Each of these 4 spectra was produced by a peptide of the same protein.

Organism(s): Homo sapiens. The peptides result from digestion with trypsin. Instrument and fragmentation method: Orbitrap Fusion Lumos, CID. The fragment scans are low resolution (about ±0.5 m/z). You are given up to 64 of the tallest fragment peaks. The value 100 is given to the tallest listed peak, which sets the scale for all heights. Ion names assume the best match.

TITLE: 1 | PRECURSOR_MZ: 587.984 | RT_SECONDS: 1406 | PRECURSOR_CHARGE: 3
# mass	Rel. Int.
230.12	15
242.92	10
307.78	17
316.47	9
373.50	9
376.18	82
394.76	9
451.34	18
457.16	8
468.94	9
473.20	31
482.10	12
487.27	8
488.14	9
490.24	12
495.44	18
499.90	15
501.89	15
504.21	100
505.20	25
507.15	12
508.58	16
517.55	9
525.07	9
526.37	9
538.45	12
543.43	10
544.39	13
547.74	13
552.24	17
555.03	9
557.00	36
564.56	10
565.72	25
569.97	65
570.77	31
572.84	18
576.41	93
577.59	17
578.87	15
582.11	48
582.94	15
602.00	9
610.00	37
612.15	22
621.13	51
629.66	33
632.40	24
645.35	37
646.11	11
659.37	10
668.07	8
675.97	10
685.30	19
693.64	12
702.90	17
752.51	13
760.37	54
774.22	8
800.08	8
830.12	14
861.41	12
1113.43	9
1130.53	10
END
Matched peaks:
- y2, 504.21
- y1, 376.18
- y9^2+, 760.37
- parent-18^3+, 582.11
- y6^2+, 610.00
- y7^2+, 645.35
- b8-18^2+, 557.00
- b9^2+, 629.66
- b4, 473.20
- b8^2+, 565.72
- y2 isotope, 505.20
- y3, 632.40
- b6^2+, 451.34
- y8^2+, 702.90
- b7^2+, 508.58
- b7-18^2+, 499.90
- y5, 861.41
- b8, 1130.53
- b2, 242.92
- y2-17, 487.27
Suggested sequence: LEDDAK[TMT6plex]DNQQK[TMT6plex], 99%

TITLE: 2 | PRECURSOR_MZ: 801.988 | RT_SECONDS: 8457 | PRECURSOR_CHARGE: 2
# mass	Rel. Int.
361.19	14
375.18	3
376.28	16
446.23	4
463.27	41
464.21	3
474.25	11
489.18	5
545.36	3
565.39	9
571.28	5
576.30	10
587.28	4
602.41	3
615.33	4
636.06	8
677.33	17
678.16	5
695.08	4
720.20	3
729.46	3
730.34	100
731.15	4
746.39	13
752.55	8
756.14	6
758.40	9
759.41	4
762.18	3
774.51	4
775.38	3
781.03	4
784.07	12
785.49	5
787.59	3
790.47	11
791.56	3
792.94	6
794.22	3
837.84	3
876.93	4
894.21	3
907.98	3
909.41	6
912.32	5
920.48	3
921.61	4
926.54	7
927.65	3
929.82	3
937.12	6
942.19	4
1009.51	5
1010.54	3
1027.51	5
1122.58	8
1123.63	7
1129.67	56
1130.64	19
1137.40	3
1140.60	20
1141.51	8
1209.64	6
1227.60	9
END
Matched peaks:
- y8, 1129.67
- y2, 463.27
- b10, 1140.60
- y8 isotope, 1130.64
- y4, 677.33
- y1, 376.28
- b3, 361.19
- b4, 474.25
- y5, 790.47
- y3, 576.30
- b11, 1227.60
- y8^2+, 565.39
- b10-18, 1122.58
- y11^2+, 752.55
- b10 isotope, 1141.51
- b8, 926.54
- parent-18^2+, 792.94
- b8-17, 909.41
- b11-18, 1209.64
- b9-18, 1009.51
- y4 isotope, 678.16
- b5, 571.28
- b9, 1027.51
- y2 isotope, 464.21
- b8 isotope, 927.65
- y5 isotope, 791.56
Suggested sequence: VNFLPEIITLSK[TMT6plex], 99%

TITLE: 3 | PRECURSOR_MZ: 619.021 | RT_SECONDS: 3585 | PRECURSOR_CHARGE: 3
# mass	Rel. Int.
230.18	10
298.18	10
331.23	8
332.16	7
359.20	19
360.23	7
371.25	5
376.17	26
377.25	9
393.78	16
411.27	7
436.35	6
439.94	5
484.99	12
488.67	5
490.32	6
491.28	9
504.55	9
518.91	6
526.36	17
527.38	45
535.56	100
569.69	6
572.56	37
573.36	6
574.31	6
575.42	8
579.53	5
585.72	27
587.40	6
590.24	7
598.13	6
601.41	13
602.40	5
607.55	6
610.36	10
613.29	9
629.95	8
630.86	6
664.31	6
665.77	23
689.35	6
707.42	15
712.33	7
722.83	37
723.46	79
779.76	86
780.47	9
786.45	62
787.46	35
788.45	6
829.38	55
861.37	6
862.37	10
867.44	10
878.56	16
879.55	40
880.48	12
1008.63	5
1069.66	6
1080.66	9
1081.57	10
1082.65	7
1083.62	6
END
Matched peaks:
- b8^2+, 535.56
- y12^2+, 779.76
- y7, 786.45
- y13^2+, 829.38
- y11^2+, 722.83
- y8^2+, 572.56
- y7 isotope, 787.46
- y14^3+, 585.72
- y10^2+, 665.77
- b5, 526.36
- y7^2+, 393.78
- b3, 298.18
- parent-18^3+, 613.29
- y9^2+, 629.95
- b7, 712.33
- y5, 590.24
- b4, 411.27
- y6, 689.35
- b8, 1069.66
Suggested sequence: TPVIDADK[TMT6plex]PVSSQLR, 99%

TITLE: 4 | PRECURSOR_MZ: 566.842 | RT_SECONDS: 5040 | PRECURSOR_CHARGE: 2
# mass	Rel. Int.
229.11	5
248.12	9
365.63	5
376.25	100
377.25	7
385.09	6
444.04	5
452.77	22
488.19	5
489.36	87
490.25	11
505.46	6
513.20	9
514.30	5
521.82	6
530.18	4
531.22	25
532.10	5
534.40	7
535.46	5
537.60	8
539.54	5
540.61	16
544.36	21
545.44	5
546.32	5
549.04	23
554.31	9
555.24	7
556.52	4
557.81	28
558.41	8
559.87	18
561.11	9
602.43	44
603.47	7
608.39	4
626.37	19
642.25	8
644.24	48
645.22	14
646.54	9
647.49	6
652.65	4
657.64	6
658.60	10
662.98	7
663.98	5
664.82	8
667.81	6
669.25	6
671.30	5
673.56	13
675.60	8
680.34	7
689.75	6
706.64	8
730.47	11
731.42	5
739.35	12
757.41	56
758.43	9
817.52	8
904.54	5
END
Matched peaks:
- y1, 376.25
- y2, 489.36
- b7, 757.41
- b6, 644.24
- y3, 602.43
- parent-18^2+, 557.81
- b5, 531.22
- y6^2+, 452.77
- b6-18, 626.37
- b6 isotope, 645.22
- b7-18, 739.35
- y2 isotope, 490.25
- y4, 730.47
- b5-18, 513.20
- b7 isotope, 758.43
- y5, 817.52
- y3 isotope, 603.47
- y1 isotope, 377.25
- b4-18, 385.09
- b2, 229.11
- y6, 904.54
- y4 isotope, 731.42
- b5 isotope, 532.10
Suggested sequence: DLSSQLLK[TMT6plex], 99%

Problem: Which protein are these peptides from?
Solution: Cytoplasmic dynein 1 heavy chain 1 (DYNC1H1, Q14204).